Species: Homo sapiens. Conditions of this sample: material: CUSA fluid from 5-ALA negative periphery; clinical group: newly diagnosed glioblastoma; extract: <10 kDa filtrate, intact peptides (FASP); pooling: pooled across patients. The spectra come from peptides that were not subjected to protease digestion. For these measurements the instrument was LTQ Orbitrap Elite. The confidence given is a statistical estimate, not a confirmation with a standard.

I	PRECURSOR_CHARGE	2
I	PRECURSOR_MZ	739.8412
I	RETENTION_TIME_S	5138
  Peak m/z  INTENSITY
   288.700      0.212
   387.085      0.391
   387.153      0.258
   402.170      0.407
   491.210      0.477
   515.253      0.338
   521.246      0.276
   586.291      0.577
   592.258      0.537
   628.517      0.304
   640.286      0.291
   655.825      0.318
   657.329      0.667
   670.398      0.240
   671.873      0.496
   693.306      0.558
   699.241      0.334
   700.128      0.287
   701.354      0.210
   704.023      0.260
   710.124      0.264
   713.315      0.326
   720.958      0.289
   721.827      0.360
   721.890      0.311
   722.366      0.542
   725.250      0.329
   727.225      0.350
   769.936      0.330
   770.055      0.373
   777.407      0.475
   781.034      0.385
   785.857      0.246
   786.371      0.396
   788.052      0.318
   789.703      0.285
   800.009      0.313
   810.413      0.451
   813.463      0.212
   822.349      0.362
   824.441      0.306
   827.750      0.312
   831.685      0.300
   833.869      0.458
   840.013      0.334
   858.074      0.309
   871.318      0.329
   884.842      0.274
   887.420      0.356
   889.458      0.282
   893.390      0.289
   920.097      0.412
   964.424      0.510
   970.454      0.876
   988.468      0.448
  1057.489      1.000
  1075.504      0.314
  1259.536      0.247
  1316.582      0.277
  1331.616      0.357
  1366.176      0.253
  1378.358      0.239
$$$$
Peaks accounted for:
| m/z | ion |
|---|---|
| 491.210 | y4 |
| 592.258 | y5 +T |
| 693.306 | y6 +T |
| 822.349 | y7 +E |
| 893.390 | y8 +A |
| 964.424 | y9 +A |
| 402.170 | b3 +[Acetyl]-MEV |
| 515.253 | b4 +L |
| 586.291 | b5 +A |
| 657.329 | b6 +A |
| 786.371 | b7 +E |
| 887.420 | b8 +T |
| 988.468 | b9 +T |
| 1075.504 | b10 +S |
| 1331.616 | b12 +QQ |
| 387.153 | y3-NH3 |
| 970.454 | b9-H2O |
| 1057.489 | b10-H2O |
Leading candidate: [Acetyl]-MEVLAAETTSQQE (confident)
Modifications: acetylation on the N-terminus; Mass error: +4.9 ppm; Cleavages seen: 9 of 12; Source protein: Paralemmin-1 (PALM, O75781); Residues: 1-13; Precursor neutral mass: 1477.668 Da